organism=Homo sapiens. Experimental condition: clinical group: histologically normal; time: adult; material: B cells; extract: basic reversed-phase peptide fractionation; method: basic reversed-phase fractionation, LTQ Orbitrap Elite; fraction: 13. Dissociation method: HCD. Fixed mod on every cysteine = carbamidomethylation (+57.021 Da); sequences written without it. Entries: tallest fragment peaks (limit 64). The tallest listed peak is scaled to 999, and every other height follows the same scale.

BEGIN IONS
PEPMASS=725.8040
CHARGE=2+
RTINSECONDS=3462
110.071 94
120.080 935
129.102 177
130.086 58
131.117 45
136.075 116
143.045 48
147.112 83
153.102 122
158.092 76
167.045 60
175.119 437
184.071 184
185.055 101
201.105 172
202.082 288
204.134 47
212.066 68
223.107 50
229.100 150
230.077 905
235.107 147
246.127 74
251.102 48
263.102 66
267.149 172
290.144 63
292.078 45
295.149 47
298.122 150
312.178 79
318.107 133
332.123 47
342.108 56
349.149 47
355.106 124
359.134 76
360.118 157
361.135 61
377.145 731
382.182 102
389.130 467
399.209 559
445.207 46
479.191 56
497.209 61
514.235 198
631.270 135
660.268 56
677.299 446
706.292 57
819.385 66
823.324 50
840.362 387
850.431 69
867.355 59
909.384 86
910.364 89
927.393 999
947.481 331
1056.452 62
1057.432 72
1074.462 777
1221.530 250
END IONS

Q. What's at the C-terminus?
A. Arginine, i.e. R.

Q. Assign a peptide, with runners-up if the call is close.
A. NDFFSYYDSHR (prob. 99%)

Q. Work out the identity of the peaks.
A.
* 927.393 = y7
* 120.080 = immonium F
* 230.077 = b2
* 1074.462 = y8
* 377.145 = b3
* 399.209 = y3
* 677.299 = y5
* 175.119 = y1
* 840.362 = y6
* 202.082 = a2
* 1221.530 = y9
* 514.235 = y4
* 360.118 = b3-NH3
* 235.107 = int FS
* 136.075 = immonium Y
* 382.182 = y3-NH3
* 110.071 = immonium H
* 910.364 = y7-NH3
* 909.384 = y7-H2O
* 312.178 = y2
* 359.134 = b3-H2O
* 158.092 = y1-NH3
* 1057.432 = y8-NH3
* 212.066 = b2-H2O
* 263.102 = int DF
* 1056.452 = y8-H2O
* 497.209 = y4-NH3
* 660.268 = y5-NH3
* 223.107 = int SY-CO
* 251.102 = int SY
* 349.149 = a3
* 295.149 = y2-NH3

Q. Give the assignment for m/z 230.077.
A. The annotation at m/z 230.077 is b2, which stands for the first 2 residues (ND), charge 1+.

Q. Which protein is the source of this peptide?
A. Nuclear pore complex protein Nup205 (NUP205, Q92621), residues 1824 to 1834.